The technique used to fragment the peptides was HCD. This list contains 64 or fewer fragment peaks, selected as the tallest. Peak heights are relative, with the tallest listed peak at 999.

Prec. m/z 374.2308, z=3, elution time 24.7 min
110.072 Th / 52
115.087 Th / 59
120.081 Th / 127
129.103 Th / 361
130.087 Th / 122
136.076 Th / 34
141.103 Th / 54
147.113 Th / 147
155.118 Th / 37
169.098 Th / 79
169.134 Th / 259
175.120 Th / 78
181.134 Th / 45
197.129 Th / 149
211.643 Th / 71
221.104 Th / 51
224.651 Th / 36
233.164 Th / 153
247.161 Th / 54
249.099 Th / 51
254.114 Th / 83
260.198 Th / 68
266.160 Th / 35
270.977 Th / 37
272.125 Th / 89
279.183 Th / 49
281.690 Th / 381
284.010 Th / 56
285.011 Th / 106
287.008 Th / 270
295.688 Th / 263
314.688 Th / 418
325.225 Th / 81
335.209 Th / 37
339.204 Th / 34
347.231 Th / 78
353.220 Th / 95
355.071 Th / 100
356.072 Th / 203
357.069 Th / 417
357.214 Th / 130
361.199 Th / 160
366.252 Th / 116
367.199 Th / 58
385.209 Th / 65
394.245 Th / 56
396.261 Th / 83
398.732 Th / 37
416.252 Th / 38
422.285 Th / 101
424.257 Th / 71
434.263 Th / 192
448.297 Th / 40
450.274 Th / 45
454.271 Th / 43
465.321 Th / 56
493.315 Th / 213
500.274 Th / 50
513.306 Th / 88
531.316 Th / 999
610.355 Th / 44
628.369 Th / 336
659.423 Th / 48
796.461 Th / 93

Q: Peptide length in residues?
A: Peptide length = 11 residues.

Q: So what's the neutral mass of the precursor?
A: A neutral mass of 1119.671 Da follows from (m/z − 1.00728) × 3.

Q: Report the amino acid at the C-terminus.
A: K (lysine).

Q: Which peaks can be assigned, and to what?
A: 147.113 y1 +K, 260.198 y2 +L, 347.231 y3 +S, 434.263 y4 +S, 531.316 y5 +P, 266.160 y5²⁺, 628.369 y6 +P, 314.688 y6²⁺, 796.461 y8 +PA, 398.732 y8²⁺, 197.129 b2 +PV, 325.225 b3 +K, 211.643 b4²⁺ +P, 493.315 b5 +A, 247.161 b5²⁺, 295.688 b6²⁺ +P, 129.103 y1-H2O, 130.087 y1-NH3, 416.252 y4-H2O, 513.306 y5-H2O, 610.355 y6-H2O, 454.271 y9-NH3²⁺, 335.209 b7-H2O²⁺, 169.134 a2, 465.321 a5, 141.103 int. PA-CO, 169.098 int. PA, 254.114 int. PSS-H2O, 272.125 int. PSS, 385.209 int. PSSL, 394.245 int. KPAP, 396.261 int. VKPA

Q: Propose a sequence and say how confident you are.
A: PVKPAPPSSLK [firm, 99%]

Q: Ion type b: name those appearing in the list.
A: b2, b3, b4, b5 and b6.

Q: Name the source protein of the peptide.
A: Rhophilin-1 (RHPN1, Q8TCX5), residues 655 to 665.

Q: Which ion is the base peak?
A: m/z 531.316 is y5: the last 5 residues (PSSLK), charge 1+.